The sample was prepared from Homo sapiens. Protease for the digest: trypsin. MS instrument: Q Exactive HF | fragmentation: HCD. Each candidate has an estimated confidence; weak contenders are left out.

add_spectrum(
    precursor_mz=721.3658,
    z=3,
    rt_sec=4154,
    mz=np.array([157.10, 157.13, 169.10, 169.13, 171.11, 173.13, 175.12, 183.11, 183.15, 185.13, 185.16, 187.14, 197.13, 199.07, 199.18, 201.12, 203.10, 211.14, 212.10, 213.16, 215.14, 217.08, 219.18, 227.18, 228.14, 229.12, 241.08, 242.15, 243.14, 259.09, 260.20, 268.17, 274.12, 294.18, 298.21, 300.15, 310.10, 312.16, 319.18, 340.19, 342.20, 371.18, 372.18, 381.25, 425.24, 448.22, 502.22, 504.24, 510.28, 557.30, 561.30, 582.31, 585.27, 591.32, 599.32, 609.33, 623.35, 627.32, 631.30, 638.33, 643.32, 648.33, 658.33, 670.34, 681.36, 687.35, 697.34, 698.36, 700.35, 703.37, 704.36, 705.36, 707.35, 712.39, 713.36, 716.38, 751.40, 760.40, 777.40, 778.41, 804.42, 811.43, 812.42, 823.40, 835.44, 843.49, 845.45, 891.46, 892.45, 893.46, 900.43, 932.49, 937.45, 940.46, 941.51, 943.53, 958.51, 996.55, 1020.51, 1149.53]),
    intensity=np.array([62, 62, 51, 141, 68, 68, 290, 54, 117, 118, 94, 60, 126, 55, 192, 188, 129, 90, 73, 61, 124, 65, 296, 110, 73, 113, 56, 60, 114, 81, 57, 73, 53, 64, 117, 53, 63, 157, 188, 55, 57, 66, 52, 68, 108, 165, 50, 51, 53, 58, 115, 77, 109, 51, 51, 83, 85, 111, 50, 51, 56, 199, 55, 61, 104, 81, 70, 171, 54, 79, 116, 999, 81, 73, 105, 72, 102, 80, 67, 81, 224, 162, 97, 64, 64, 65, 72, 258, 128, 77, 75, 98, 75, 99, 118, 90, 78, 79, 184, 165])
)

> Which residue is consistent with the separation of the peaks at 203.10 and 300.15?
With a residue mass of 97.05, proline (P) matches the gap of 97.05.

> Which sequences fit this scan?
TTPVDLC[Carbamidomethyl]LLEESVGSLEGSR, probability 99%

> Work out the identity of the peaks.
y1 at 175.12; y3 at 319.18; y4 at 448.22; y5 at 561.30; y6 at 648.33; y7 at 705.36; y8 at 804.42; y9 at 891.46; y10 at 1020.51; y11 at 1149.53; b2 at 203.10; b3 at 300.15; y6-NH3 at 631.30; y7-H2O at 687.35; b6-H2O at 609.33; int. PVD at 312.16; int. LEE at 372.18; int. PVDL at 425.24; int. PVDLC[Carbamidomethyl] at 585.27; int. PVDLC[Carbamidomethyl]L at 698.36

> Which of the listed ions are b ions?
b2 and b3.

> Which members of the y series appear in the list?
y1, y3, y4, y5, y6, y7, y8, y9, y10 and y11.

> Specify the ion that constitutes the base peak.
That's y7 at m/z 705.36, in other words the last 7 residues (GSLEGSR), charge 1+.